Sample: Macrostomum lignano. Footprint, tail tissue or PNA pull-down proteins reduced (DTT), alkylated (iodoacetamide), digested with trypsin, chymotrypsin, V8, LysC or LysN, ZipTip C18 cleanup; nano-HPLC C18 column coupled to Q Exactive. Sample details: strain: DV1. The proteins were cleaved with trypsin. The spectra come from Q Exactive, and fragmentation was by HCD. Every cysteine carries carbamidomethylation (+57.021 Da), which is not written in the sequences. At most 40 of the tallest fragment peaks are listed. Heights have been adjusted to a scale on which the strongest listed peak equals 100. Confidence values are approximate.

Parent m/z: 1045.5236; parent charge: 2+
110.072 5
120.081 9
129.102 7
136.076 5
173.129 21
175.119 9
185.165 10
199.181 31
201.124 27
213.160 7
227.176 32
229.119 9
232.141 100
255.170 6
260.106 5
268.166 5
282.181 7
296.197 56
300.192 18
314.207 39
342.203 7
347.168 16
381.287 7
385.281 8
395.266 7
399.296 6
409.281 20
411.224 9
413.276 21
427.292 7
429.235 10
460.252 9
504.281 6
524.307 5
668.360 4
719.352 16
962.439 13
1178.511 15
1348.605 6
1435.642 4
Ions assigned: 175.119 y1 +R; 232.141 y2 +G; 347.168 y3 +D; 460.252 y4 +L; 719.352 y6 +CV; 962.439 y9 +GAD; 1178.511 y11 +SE; 1435.642 y14 +SGI; 227.176 b2 +IL; 314.207 b3 +S; 427.292 b4 +L; 296.197 b3-H2O; 409.281 b4-H2O; 199.181 a2; 399.296 a4; 173.129 int LS-CO; 185.165 int LV-CO; 201.124 int LS; 213.160 int LV; 229.119 int VE; 260.106 int CV; 282.181 int SLV-H2O; 300.192 int SLV; 342.203 int LVE; 413.276 int LSLV; 429.235 int SLVE
Plausible peptides:
- ILSLVESGISEGADCVLDGR (99%)
Calculated mass: 2089.0361 Da; Mass error: -1.7 ppm; Backbone bonds with an ion: 11 of 19; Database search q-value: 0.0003; Neutral mass: 2089.033 Da; Residues the ladder does not order: V5-E6, S7-I9, S10-E11, G12-D14, C15-V16